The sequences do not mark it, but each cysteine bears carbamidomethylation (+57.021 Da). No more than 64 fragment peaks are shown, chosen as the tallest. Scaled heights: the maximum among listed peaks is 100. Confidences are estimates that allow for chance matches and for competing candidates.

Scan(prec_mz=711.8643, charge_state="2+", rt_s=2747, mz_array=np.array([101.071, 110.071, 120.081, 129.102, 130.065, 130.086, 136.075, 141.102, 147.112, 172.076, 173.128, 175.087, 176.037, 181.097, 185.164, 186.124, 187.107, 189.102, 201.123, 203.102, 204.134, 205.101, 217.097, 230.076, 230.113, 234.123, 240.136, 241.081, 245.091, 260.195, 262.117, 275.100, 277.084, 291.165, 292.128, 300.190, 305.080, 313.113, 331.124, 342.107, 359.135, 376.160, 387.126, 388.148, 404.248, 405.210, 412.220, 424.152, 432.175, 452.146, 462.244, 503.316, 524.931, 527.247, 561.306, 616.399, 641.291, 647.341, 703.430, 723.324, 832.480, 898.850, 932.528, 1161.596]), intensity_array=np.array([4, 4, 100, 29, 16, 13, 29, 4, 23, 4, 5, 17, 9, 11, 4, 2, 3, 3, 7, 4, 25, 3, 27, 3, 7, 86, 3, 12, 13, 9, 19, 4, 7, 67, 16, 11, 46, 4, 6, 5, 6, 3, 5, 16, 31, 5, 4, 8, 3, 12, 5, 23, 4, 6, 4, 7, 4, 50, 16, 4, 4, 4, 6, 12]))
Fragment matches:
101.07 → imm Q
120.08 → imm F
129.10 → y1-H2O
130.09 → y1-NH3
147.11 → y1
173.13 → internal SI-CO
186.12 → y2-H2O
187.11 → y2-NH3
201.12 → internal SI
204.13 → y2
230.08 → internal ND
230.11 → internal TQ
234.12 → a2
245.09 → b2-NH3
262.12 → b2
291.17 → y3
300.19 → y6-NH3++
313.11 → internal NDT-H2O
331.12 → internal NDT
359.14 → b3-NH3
376.16 → b3
404.25 → y4
503.32 → y5
616.40 → y6
703.43 → y7
932.53 → y9
1161.60 → y11
What it could be: {"NFNDTQSIVISGK": 0.99}
PTMs: none | Precursor mass error: -0.7 ppm | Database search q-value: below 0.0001 | Source protein: Methyl-accepting transducer domain-containing protein (HMPREF9195_01904, A0AA87TEG9) | Position in protein: 36-48

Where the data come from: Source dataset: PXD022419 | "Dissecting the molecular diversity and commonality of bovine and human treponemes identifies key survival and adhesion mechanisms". Sample conditions: material: cell pellet. The digest was prepared with trypsin. Spectrometer: Q Exactive.